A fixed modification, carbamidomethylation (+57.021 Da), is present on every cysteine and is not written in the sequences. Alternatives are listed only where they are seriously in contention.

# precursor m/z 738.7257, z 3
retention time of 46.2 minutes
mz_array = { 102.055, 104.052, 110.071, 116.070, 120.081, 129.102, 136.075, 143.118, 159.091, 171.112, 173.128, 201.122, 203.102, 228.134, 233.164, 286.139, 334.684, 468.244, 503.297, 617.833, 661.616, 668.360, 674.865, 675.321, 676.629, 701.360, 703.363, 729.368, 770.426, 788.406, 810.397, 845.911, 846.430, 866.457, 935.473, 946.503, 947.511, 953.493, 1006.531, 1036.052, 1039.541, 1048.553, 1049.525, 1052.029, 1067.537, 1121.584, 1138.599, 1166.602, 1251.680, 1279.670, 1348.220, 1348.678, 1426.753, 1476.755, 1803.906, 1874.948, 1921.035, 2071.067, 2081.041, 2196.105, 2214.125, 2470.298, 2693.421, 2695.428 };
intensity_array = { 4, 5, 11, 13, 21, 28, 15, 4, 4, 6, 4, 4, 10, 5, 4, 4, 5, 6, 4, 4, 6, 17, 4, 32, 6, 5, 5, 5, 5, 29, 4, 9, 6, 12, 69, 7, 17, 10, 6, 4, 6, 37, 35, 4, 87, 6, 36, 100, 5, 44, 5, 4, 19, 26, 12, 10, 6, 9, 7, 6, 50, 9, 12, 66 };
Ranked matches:
#1 FIRHNPTSNVLFLGRVCSP | 0.99
Modified residues: only the fixed ones; Molecular formula: C99H156N30O26S; Calculated mass: 2213.1528 Da; Error: +1.1 ppm; Explained intensity: 54%; Bonds covered: 10 of 18; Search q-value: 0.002; Source protein: Leukocyte elastase inhibitor A (Serpinb1a, Q9D154); Organism: Mus musculus; Stretches of unproven order: F1-N5, P6-T7, G14-C17
Annotated peaks: {"y1": 116.070, "y2": 203.102, "y6": 675.321, "y7": 788.406, "y8": 935.473, "y8++": 468.244, "y9": 1048.553, "b5": 668.360, "b5++": 334.684, "b7": 866.457, "b8": 953.493, "b9": 1067.537, "b10": 1166.602, "b12": 1426.753, "b13++": 770.426, "b17++": 1006.531, "b9-H2O": 1049.525, "a2": 233.164, "a9": 1039.541, "internal LG-CO": 143.118, "internal LG": 171.112, "internal PTS": 286.139, "immonium H": 110.071, "immonium F": 120.081}

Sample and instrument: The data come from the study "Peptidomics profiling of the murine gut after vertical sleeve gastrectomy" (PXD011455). The sample was prepared from Mus musculus. The sample: extract: 80% acetonitrile supernatant, HLB solid phase extraction, reduced and alkylated peptides. Keep in mind that nobody digested this sample with a protease before measuring it. Note that the instrument was Q Exactive.